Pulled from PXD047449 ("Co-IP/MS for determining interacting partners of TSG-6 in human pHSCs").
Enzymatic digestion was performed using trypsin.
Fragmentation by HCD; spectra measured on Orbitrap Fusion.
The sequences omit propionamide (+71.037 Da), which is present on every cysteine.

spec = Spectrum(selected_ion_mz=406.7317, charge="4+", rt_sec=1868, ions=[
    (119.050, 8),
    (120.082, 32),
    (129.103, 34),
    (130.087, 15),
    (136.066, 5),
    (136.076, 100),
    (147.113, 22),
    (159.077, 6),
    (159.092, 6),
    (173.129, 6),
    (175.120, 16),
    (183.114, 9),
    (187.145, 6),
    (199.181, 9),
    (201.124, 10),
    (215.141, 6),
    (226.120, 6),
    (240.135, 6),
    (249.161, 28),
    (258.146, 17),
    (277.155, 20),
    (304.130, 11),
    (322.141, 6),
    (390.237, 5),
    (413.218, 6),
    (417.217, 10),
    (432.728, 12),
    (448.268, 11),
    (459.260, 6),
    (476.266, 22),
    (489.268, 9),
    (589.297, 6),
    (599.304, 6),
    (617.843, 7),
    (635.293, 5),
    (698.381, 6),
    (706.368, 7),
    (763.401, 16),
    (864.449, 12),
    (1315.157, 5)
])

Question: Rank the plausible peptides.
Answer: YLLSAVLTGHRHEK
Estimated probability: 0.99

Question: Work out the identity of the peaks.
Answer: immonium Y 136.076, y1-18 129.103, a2 249.161, y1 147.113, b2 277.155, y2-18 258.146, y6 763.401, y1-17 130.087, y7^2 432.728, y7 864.449, LS internal 201.124, LS-18 internal 183.114, y8^2 489.268, y5 706.368, y11^2 617.843, y3 413.218, LT internal 215.141, LS-28 internal 173.129, b4-18 459.260, SA internal 159.077, LT-28 internal 187.145, b3 390.237

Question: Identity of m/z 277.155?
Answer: m/z 277.155 is assigned as b2, that is, the first 2 residues (YL), charge 1+.

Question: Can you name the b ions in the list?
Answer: b2 and b3.

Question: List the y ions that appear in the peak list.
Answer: y1, y3, y5, y6, y7, y8 and y11.